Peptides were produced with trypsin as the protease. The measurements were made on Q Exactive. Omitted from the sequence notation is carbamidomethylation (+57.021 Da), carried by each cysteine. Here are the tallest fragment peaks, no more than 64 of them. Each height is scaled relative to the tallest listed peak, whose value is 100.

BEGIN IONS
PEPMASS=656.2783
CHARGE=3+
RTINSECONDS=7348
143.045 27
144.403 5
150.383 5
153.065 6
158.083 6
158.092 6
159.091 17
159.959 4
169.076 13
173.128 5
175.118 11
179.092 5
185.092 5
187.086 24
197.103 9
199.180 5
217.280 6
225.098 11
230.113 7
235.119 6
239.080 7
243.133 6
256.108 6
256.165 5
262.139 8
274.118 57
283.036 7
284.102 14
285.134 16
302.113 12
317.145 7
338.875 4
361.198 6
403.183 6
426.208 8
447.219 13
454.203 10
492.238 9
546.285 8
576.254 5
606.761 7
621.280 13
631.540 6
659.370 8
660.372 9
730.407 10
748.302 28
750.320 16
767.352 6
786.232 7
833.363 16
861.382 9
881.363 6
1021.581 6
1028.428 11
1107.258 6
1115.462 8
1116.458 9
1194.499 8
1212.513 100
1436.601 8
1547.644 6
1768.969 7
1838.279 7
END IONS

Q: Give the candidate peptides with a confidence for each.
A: DWTQSHPSFMEEMWR 99%

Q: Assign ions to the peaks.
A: y1-NH3 158.092; Imm-W 159.091; y1 175.118; PS internal 185.092; SH-CO internal 197.103; SH internal 225.098; TQ internal 230.113; HP internal 235.119; a2 274.118; b2-H2O 284.102; b2 302.113; TQS internal 317.145; y2 361.198; TQSH internal 454.203; y3 492.238; y9²⁺ 606.761; y4 621.280; y5 750.320; y13²⁺ 833.363; y6 881.363; y7 1028.428; y8 1115.462; y8 iso1 1116.458; y9-H2O 1194.499; y9 1212.513; y11 1436.601; y12-NH3 1547.644
Probable second peptide in the scan: HFSGFGDISTNAAIVANDK, 3+, precursor 655.32. Ions: y2 262.139; b2 285.134; y4 447.219; y5 546.285; b5 576.254; y6 659.370; y7 730.407; b7 748.302; b8 861.382